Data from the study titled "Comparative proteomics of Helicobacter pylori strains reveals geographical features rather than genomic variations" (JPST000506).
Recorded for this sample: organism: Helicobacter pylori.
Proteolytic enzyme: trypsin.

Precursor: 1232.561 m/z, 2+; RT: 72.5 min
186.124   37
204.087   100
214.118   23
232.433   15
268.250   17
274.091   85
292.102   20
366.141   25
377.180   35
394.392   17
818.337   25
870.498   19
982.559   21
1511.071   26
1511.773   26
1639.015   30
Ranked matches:
1. NVYFPLDAYNEEQFETLEDK (uncertain, 60%)
2. other (uncertain, 40%)
Precursor neutral mass: 2463.107 Da
Assigned peaks: 214.118 is b2 | 377.180 is b3 | 186.124 is a2